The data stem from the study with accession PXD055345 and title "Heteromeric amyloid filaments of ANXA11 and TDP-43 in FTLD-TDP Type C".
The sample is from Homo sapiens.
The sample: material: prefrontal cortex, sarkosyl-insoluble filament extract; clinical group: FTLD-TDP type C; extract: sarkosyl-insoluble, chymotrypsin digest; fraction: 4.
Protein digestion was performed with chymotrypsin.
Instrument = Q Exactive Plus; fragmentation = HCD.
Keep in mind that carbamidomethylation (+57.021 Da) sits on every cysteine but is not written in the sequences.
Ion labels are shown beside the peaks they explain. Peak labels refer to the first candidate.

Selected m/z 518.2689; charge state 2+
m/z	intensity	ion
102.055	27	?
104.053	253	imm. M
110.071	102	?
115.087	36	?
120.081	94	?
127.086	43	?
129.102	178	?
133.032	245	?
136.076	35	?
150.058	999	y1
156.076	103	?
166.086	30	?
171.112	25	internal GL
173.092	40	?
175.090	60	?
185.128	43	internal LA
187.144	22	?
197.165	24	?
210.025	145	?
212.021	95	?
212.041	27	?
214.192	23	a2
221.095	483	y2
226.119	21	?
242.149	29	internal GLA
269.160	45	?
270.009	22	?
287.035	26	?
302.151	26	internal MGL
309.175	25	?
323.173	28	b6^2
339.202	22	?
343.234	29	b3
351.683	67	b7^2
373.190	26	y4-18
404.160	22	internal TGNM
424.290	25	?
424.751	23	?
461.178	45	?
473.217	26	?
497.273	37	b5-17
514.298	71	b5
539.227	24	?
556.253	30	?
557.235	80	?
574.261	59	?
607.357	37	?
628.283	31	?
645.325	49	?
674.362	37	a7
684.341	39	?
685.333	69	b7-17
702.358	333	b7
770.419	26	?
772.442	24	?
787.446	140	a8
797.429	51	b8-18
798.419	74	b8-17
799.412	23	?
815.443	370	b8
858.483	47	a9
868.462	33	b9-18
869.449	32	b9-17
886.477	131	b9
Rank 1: KITGNMGLAM
Match probability: 99%
Mods: none; Elemental formula: C43H78N12O13S2; Matched intensity: 63%; Cleavages seen: 6 of 9; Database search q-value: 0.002; Measured neutral mass: 1034.523 Da; Specificity: one end was not made by the enzyme